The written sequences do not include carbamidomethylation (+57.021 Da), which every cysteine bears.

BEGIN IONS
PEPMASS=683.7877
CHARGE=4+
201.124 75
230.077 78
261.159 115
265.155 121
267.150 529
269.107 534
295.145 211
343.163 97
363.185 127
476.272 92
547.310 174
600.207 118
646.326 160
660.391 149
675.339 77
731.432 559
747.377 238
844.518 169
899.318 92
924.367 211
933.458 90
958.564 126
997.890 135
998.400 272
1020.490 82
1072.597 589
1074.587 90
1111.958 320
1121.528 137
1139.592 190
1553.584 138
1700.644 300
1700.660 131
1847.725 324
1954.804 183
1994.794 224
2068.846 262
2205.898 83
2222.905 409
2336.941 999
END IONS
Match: MHSEDSPDHHDHQFFFLDNMVF - 90%
Modified residues: none; Chemical formula: C122H162N32O37S2; Cleavages seen: 10 of 21; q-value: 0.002; Order not fixed by the main ion series: M1-H2, S3-D5, S6-D8, H9-Q13, L17-D18, V21-F22
Peaks accounted for: y(2) at 265.155 | b(2) at 269.107 | b(5) at 600.207 | b(8) at 899.318 | b(13) at 1553.584 | b(14) at 1700.644 | b(15) at 1847.725 | b(15)(2+) at 924.367 | b(16) at 1994.794 | b(16)(2+) at 997.890 | b(18) at 2222.905 | b(18)(2+) at 1111.958 | b(19) at 2336.941 | b(18)-NH3 at 2205.898 | int DN at 230.077 | int FL at 261.159 | int FF-CO at 267.150 | int FF at 295.145 | int LDN at 343.163 | b(16)(2+) iso1 at 998.400

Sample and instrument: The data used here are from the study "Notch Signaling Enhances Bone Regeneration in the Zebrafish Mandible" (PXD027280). This sample is of Danio rerio origin. Digestion: trypsin. Analysis was carried out on Q Exactive HF. Charge deconvolution was applied to those fragments whose charge was readable.